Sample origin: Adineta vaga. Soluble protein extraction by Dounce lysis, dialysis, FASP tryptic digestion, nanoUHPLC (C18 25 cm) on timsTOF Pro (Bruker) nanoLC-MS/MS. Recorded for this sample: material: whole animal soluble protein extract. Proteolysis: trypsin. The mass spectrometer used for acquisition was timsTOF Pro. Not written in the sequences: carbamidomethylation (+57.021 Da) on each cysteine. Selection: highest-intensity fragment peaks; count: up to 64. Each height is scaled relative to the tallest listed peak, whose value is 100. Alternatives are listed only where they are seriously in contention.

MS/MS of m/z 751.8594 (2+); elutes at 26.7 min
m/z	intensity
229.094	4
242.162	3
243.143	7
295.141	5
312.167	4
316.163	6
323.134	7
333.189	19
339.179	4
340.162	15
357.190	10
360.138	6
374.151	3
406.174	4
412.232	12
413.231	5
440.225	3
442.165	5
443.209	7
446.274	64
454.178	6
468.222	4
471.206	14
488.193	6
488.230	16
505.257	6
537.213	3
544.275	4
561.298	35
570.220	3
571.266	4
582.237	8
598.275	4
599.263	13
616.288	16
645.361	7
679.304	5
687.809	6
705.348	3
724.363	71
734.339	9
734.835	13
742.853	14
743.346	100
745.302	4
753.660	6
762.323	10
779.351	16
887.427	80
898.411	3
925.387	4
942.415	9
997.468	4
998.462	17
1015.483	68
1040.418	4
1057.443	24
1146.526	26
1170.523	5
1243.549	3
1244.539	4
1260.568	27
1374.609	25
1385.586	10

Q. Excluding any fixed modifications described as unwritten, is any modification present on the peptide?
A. No modifications to list.

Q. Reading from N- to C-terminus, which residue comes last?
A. Arginine, i.e. R.

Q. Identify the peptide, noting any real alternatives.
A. KNNMQYYDISAR
How sure: 0.99
Other candidates: none

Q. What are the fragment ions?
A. NN internal = 229.094; b2 = 243.143; y3-NH3 = 316.163; y3 = 333.189; b3-H2O = 339.179; b3-NH3 = 340.162; b3 = 357.190; NMQ internal = 374.151; YYD internal = 442.165; y4 = 446.274; b4-NH3 = 471.206; NNMQ internal = 488.193; b4 = 488.230; NMQY internal = 537.213; y5-NH3 = 544.275; y5 = 561.298; QYYD internal = 570.220; b5-H2O = 598.275; b5-NH3 = 599.263; b5 = 616.288; y11++ = 687.809; y6 = 724.363; p-H2O++ = 742.853; p-NH3++ = 743.346; b6-NH3 = 762.323; b6 = 779.351; y7 = 887.427; b7-NH3 = 925.387; b7 = 942.415; y8-H2O = 997.468; y8-NH3 = 998.462; y8 = 1015.483; b8-NH3 = 1040.418; b8 = 1057.443; y9 = 1146.526; b9 = 1170.523; y10-NH3 = 1243.549; y10 = 1260.568; y11 = 1374.609

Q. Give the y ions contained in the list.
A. y3, y4, y5, y6, y7, y8, y9, y10 and y11.

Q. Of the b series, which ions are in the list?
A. b2, b3, b4, b5, b6, b7, b8 and b9.